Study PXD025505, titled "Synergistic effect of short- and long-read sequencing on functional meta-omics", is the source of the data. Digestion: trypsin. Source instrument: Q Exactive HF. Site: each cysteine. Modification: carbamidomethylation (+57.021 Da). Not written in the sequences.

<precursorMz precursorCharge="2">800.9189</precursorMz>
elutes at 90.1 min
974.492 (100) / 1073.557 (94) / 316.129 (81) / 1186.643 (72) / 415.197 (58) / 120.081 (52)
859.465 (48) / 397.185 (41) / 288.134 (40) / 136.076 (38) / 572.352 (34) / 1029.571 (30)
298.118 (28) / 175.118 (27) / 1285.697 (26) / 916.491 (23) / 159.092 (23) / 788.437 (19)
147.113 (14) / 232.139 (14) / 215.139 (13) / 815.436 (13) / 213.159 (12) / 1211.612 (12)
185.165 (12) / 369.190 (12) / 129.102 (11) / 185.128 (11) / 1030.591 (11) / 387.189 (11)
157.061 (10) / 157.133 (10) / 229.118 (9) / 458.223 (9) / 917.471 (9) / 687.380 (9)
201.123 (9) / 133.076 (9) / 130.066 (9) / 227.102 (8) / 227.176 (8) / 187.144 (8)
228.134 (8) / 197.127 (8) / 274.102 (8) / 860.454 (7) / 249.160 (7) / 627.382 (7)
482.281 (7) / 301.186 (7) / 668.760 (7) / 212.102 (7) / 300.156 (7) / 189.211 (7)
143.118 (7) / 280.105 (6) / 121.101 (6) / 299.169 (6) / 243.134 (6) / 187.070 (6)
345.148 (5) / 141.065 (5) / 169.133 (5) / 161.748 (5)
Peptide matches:
  EWVIVDATDQVLGR (prob. 99%)
Monoisotopic mass: 1599.8257 Da; Share of listed intensity explained: 58%; Bond coverage: 9 of 13; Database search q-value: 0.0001; Neutral mass: 1599.823 Da
Peak assignments:
974.492 (100) <y9> / 1073.557 (94) <y10> / 316.129 (81) <b2> / 1186.643 (72) <y11> / 415.197 (58) <b3> / 120.081 (52) <?>
859.465 (48) <y8> / 397.185 (41) <b3-H2O> / 288.134 (40) <a2> / 136.076 (38) <?> / 572.352 (34) <y5> / 1029.571 (30) <?>
298.118 (28) <b2-H2O> / 175.118 (27) <y1> / 1285.697 (26) <?> / 916.491 (23) <?> / 159.092 (23) <immonium W> / 788.437 (19) <?>
147.113 (14) <?> / 232.139 (14) <y2> / 215.139 (13) <?> / 815.436 (13) <?> / 213.159 (12) <int(VI)> / 1211.612 (12) <?>
185.165 (12) <int(VI-CO)> / 369.190 (12) <?> / 129.102 (11) <?> / 185.128 (11) <?> / 1030.591 (11) <?> / 387.189 (11) <int(VDAT)>
157.061 (10) <?> / 157.133 (10) <?> / 229.118 (9) <?> / 458.223 (9) <?> / 917.471 (9) <?> / 687.380 (9) <y6>
201.123 (9) <?> / 133.076 (9) <?> / 130.066 (9) <?> / 227.102 (8) <?> / 227.176 (8) <?> / 187.144 (8) <?>
228.134 (8) <int(QV)> / 197.127 (8) <?> / 274.102 (8) <?> / 860.454 (7) <?> / 249.160 (7) <?> / 627.382 (7) <?>
482.281 (7) <?> / 301.186 (7) <?> / 668.760 (7) <?> / 212.102 (7) <?> / 300.156 (7) <?> / 189.211 (7) <?>
143.118 (7) <?> / 280.105 (6) <?> / 121.101 (6) <?> / 299.169 (6) <?> / 243.134 (6) <?> / 187.070 (6) <int(DA)>
345.148 (5) <?> / 141.065 (5) <?> / 169.133 (5) <?> / 161.748 (5) <?>